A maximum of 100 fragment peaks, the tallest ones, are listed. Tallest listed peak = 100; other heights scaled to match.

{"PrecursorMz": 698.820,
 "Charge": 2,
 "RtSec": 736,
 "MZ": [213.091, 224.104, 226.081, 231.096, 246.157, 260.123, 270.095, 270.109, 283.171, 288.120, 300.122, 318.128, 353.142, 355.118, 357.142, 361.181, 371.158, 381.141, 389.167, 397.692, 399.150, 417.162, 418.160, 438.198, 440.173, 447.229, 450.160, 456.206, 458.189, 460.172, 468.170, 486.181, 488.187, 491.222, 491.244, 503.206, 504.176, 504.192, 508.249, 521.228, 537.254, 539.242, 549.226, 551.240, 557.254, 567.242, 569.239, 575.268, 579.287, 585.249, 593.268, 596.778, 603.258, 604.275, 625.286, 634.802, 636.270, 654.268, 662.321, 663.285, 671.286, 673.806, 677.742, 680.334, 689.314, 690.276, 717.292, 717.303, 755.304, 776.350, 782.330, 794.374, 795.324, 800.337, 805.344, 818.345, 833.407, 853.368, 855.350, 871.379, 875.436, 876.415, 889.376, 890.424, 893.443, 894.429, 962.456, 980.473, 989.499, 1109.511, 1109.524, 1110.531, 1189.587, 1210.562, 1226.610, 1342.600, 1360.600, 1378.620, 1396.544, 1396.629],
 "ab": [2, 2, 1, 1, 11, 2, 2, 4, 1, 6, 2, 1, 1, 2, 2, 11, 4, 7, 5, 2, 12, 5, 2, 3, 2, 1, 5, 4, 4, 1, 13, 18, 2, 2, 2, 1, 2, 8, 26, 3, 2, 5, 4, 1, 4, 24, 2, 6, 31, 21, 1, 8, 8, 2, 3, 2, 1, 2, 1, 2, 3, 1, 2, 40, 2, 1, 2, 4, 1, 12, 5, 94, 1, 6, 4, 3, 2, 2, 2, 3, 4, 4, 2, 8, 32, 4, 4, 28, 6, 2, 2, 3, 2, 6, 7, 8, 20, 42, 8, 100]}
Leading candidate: EGTESVNTAFDAR, probability 0.99
Elemental formula: C57H89N17O24
Monoisotopic mass: 1395.6266 Da
Share of listed intensity explained: 66%
Bond coverage: 10 of 12
Protein: Sulfatase (Amuc_0451, B2UNH7)
Location: 279-291
Protein's organism: Akkermansia muciniphila
Annotated peaks:
1396.629: prec
794.374: y7
680.334: y6
893.443: y8
579.287: y5
980.473: y9
508.249: y4
585.249: b6-H2O
486.181: b5-H2O
399.150: b4-H2O
246.157: y2
361.181: y3
603.258: b6
596.778: y11-H2O++
504.192: b5
1210.562: y11
575.268: a6
288.120: b3
800.337: b8-H2O
417.162: b4
389.167: a4
270.109: b3-H2O
962.456: y9-H2O
876.415: y8-NH3
717.303: b7
875.436: y8-H2O
625.286: y12-H2O++
818.345: b8
871.379: b9-H2O
260.123: a3
491.222: y4-NH3
1109.524: y10
889.376: b9
397.692: y7++
231.096: int(TE)
662.321: y6-H2O
447.229: y8++
318.128: int(TES)

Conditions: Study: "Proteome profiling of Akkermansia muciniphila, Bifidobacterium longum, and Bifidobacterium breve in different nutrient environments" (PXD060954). The sample material stems from Akkermansia muciniphila ATCC BAA-835. Recorded for this sample: strain: ATCC BAA-835; treatment: monoculture; medium: BHI base medium; material: cell pellet; time: 24 h. Proteins were digested with trypsin. Note that the instrument was timsTOF Pro.